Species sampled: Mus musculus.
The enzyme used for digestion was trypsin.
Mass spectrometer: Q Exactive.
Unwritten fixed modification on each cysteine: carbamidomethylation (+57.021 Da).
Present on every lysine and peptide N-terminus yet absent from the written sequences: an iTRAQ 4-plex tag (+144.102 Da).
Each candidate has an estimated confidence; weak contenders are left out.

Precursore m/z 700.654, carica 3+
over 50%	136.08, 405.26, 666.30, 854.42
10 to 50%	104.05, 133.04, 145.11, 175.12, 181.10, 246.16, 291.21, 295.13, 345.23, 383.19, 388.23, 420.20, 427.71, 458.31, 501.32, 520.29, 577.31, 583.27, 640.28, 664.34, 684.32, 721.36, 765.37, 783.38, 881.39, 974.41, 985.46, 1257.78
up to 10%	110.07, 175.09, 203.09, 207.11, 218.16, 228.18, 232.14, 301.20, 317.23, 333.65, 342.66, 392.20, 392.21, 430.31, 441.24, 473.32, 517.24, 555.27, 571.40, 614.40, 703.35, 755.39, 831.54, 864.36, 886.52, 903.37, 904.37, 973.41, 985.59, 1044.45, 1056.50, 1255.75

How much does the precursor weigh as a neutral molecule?
Taking the proton mass 1.00728 off the m/z and then multiplying by 3 gives 2098.940 Da.

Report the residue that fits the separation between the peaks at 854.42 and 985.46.
The two peaks differ by 131.04; this matches methionine (M), residue mass 131.04.

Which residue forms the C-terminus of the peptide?
Lysine, written K.

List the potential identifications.
SGMYTVAMAYCGSGN(deam)NK
Chance of being right: 99%

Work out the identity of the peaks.
104.05	Imm-M
133.04	Imm-C(cam)
136.08	Imm-Y
145.11	whole tag
175.09	AM-CO internal
203.09	AM internal
232.14	b1
291.21	y1
388.23	y2-NH3
392.21	a3
405.26	y2
420.20	b3
520.29	y3
555.27	a4
577.31	y4
583.27	b4
664.34	y5
666.30	b5-H2O
684.32	b5
703.35	y6-H2O
721.36	y6
755.39	a6
765.37	b6-H2O
783.38	b6
854.42	b7
864.36	y7-NH3
881.39	y7
985.46	b8
1044.45	y8
1056.50	b9

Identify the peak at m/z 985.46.
m/z 985.46 is labelled b8, which refers to the first 8 residues (SGMYTVAM), charge 1+.